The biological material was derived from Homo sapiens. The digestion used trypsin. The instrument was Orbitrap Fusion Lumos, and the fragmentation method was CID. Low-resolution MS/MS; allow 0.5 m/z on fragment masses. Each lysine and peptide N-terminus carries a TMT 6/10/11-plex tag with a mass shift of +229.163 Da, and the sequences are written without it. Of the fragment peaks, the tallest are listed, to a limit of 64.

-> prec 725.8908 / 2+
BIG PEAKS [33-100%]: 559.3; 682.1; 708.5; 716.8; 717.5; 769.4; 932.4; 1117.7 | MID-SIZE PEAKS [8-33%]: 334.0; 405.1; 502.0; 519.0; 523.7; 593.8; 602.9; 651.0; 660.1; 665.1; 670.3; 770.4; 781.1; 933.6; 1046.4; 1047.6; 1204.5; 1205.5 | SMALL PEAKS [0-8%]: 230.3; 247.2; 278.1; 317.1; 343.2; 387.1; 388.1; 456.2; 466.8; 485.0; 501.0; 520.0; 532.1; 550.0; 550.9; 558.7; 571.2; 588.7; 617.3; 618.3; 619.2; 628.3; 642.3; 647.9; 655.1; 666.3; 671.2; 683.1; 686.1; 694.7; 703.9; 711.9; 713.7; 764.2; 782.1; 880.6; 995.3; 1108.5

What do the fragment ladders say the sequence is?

Neutral precursor mass: 1449.767 Da, from m/z 725.8908 at charge 2+.

y ladder from the C-terminus, baseline water + proton = 19.018:
y? 334.0: +315.0 = a gap consistent with E + W
y? 405.1: +71.1 = A
y? 519.0: +113.9 = N
y? 682.1: +163.1 = Y
y? 781.1: +99.0 = V
y? 995.3: +214.2 = a gap consistent with D + V, or L/I + T
y? 1108.5: +113.2 = L/I
Interval from the last y ion to the full peptide (MH+): 342.3 = L/I with the terminal +229.16

b ladder as read from the N-terminus, with a proton (1.007) as the base:
b1 343.2: +342.2 = L/I with the terminal +229.16
b2 456.2: +113.0 = L/I
b3 571.2: +115.0 = D
b4 670.3: +99.1 = V
b5 769.4: +99.1 = V
b6 932.4: +163.0 = Y
b7 1046.4: +114.0 = N
b9 1204.5: +158.1 = a gap consistent with A + S, or G + T
From the last b ion to the whole peptide (MH+, less water): 228.3 = a gap consistent with D + L/I, or E + V, or M + P, or N + N

From b 1204.5, y 334.0 and the neutral mass: 86.7 = S

Combined: LLDVVYNAS<gap 228.3>. These steps give only the mass of each gap. L is written for L/I.

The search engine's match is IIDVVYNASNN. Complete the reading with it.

NN weighs 228.086, for the gap of 228.3.
Its calculated mass is 1449.767 Da, and the precursor gives 1449.767.

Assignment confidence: confident, 99%
Peaks accounted for: [(334.0, "y3"), (405.1, "y4"), (519.0, "y5"), (682.1, "y6"), (781.1, "y7"), (995.3, "y9"), (1108.5, "y10"), (343.2, "b1"), (456.2, "b2"), (571.2, "b3"), (670.3, "b4"), (769.4, "b5"), (932.4, "b6"), (1046.4, "b7"), (1204.5, "b9"), (317.1, "y3-NH3"), (387.1, "y4-H2O"), (388.1, "y4-NH3"), (501.0, "y5-H2O"), (502.0, "y5-NH3"), (665.1, "y6-NH3"), (764.2, "y7-NH3"), (642.3, "a4"), (716.8, "precursor-H2O²⁺"), (520.0, "y5 13C"), (666.3, "y6-NH3 13C"), (671.2, "b4 13C"), (683.1, "y6 13C"), (770.4, "b5 13C"), (782.1, "y7 13C"), (933.6, "b6 13C"), (1047.6, "b7 13C"), (1205.5, "b9 13C")]